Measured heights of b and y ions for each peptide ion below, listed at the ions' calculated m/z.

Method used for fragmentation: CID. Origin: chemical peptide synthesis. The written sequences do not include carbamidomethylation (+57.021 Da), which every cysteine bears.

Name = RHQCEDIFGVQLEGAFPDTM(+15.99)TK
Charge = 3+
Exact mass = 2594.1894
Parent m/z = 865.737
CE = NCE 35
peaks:
(248.160,1%) = y2,
(294.167,1%) = b2,
(306.139,1%) = y5(2+),
(354.665,1%) = y6(2+),
(356.153,1%) = b5(2+),
(395.196,1%) = y3,
(413.667,1%) = b6(2+),
(422.226,1%) = b3,
(428.199,1%) = y7(2+),
(463.718,1%) = y8(2+),
(470.209,3%) = b7(2+),
(492.229,1%) = y9(2+),
(496.244,4%) = y4,
(572.254,7%) = b9(2+),
(582.257,1%) = b4,
(611.271,3%) = y5,
(613.292,5%) = y11(2+),
(621.788,11%) = b10(2+),
(677.321,5%) = y12(2+),
(685.817,29%) = b11(2+),
(708.323,48%) = y6,
(711.299,2%) = b5,
(726.856,3%) = y13(2+),
(742.359,37%) = b12(2+),
(755.366,3%) = y14(2+),
(806.880,65%) = b13(2+),
(826.326,7%) = b6,
(835.391,31%) = b14(2+),
(855.392,22%) = y7,
(870.910,5%) = b15(2+),
(926.429,7%) = y8,
(939.410,6%) = b7,
(944.444,100%) = b16(2+),
(983.450,32%) = y9,
(992.970,4%) = b17(2+),
(1007.477,1%) = y18(2+),
(1050.484,5%) = b18(2+),
(1086.479,6%) = b8,
(1087.493,2%) = y19(2+),
(1101.008,3%) = b19(2+),
(1112.493,19%) = y10,
(1143.500,2%) = b9,
(1151.522,2%) = y20(2+),
(1174.525,5%) = b20(2+),
(1220.051,1%) = y21(2+),
(1225.049,3%) = b21(2+),
(1225.577,11%) = y11,
(1242.568,9%) = b10,
(1353.635,4%) = y12,
(1370.627,2%) = b11,
(1452.704,1%) = y13,
(1483.711,1%) = b12,
(1509.725,1%) = y14,
(1612.754,1%) = b13,
(1656.794,1%) = y15
END

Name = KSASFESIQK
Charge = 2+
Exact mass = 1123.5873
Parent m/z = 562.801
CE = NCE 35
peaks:
(216.134,3%) = b2,
(261.140,1%) = b5(2+),
(275.171,5%) = y2,
(287.171,1%) = b3,
(325.661,1%) = b6(2+),
(369.177,1%) = b7(2+),
(374.203,1%) = b4,
(376.203,1%) = y6(2+),
(388.255,2%) = y3,
(419.719,1%) = y7(2+),
(425.719,1%) = b8(2+),
(455.237,1%) = y8(2+),
(475.287,22%) = y4,
(489.748,2%) = b9(2+),
(498.753,1%) = y9(2+),
(521.272,3%) = b5,
(604.330,10%) = y5,
(650.314,12%) = b6,
(737.346,7%) = b7,
(751.398,12%) = y6,
(838.430,18%) = y7,
(850.430,19%) = b8,
(909.468,33%) = y8,
(978.489,34%) = b9,
(996.500,100%) = y9
END

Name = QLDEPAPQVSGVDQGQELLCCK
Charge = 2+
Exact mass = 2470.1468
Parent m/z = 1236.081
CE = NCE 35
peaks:
(357.177,1%) = b3,
(467.174,19%) = y3,
(486.219,2%) = b4,
(580.258,18%) = y4,
(583.272,1%) = b5,
(654.309,9%) = b6,
(693.342,12%) = y5,
(703.824,1%) = y12(2+),
(747.340,1%) = y13(2+),
(751.362,1%) = b7,
(822.385,14%) = y6,
(879.421,3%) = b8,
(909.430,88%) = y16(2+),
(944.948,4%) = y17(2+),
(950.443,6%) = y7,
(978.489,11%) = b9,
(993.475,100%) = y18(2+),
(1007.465,32%) = y8,
(1057.996,24%) = y19(2+),
(1065.521,5%) = b10,
(1115.509,8%) = y20(2+),
(1122.543,2%) = b11,
(1135.523,31%) = y9,
(1221.611,8%) = b12,
(1250.550,46%) = y10,
(1336.638,11%) = b13,
(1349.619,6%) = y11,
(1406.640,36%) = y12,
(1464.697,4%) = b14,
(1493.672,67%) = y13,
(1521.718,3%) = b15,
(1592.741,24%) = y14,
(1649.777,2%) = b16,
(1720.799,2%) = y15,
(1778.819,4%) = b17,
(1817.852,58%) = y16,
(1888.889,2%) = y17,
(1891.903,6%) = b18,
(1985.942,11%) = y18
END